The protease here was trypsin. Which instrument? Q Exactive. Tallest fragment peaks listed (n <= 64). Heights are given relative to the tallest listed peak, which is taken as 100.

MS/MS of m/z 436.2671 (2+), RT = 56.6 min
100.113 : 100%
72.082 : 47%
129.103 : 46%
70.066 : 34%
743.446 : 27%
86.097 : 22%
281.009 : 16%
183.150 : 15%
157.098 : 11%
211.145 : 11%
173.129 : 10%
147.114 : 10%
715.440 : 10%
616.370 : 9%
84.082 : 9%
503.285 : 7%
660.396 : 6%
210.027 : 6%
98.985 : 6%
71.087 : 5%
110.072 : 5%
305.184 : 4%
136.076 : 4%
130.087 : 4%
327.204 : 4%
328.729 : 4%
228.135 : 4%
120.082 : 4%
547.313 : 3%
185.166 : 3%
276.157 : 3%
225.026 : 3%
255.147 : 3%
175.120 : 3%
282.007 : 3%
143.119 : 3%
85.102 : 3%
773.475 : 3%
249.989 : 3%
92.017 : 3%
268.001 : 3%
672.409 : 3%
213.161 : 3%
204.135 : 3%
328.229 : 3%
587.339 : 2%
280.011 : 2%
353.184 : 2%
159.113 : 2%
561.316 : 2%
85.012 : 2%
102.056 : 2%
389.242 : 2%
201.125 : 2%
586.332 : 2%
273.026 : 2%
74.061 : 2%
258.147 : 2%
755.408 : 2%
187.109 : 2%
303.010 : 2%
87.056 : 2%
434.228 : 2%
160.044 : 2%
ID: GVVLNIEK (0.99)
Mods: none
Chemical formula: C39H70N10O12
Calculated mass: 870.5175 Da
Precursor error: +2.5 ppm
Backbone bonds with an ion: 6 of 7
What each peak is:
100.113 : 100% "?"
72.082 : 47% "imm V"
129.103 : 46% "a2"
70.066 : 34% "?"
743.446 : 27% "?"
86.097 : 22% "imm L/I"
281.009 : 16% "?"
183.150 : 15% "?"
157.098 : 11% "b2"
211.145 : 11% "?"
173.129 : 10% "?"
147.114 : 10% "y1"
715.440 : 10% "y6"
616.370 : 9% "y5"
84.082 : 9% "imm K-NH3"
503.285 : 7% "y4"
660.396 : 6% "?"
210.027 : 6% "?"
98.985 : 6% "?"
71.087 : 5% "?"
110.072 : 5% "?"
305.184 : 4% "?"
136.076 : 4% "?"
130.087 : 4% "y1-NH3"
327.204 : 4% "int(VLN)"
328.729 : 4% "?"
228.135 : 4% "?"
120.082 : 4% "?"
547.313 : 3% "?"
185.166 : 3% "?"
276.157 : 3% "y2"
225.026 : 3% "?"
255.147 : 3% "?"
175.120 : 3% "?"
282.007 : 3% "?"
143.119 : 3% "?"
85.102 : 3% "?"
773.475 : 3% "?"
249.989 : 3% "?"
92.017 : 3% "?"
268.001 : 3% "?"
672.409 : 3% "?"
213.161 : 3% "?"
204.135 : 3% "?"
328.229 : 3% "?"
587.339 : 2% "?"
280.011 : 2% "?"
353.184 : 2% "?"
159.113 : 2% "?"
561.316 : 2% "?"
85.012 : 2% "?"
102.056 : 2% "imm E"
389.242 : 2% "y3"
201.125 : 2% "?"
586.332 : 2% "?"
273.026 : 2% "?"
74.061 : 2% "?"
258.147 : 2% "y2-H2O"
755.408 : 2% "?"
187.109 : 2% "?"
303.010 : 2% "?"
87.056 : 2% "imm N"
434.228 : 2% "?"
160.044 : 2% "?"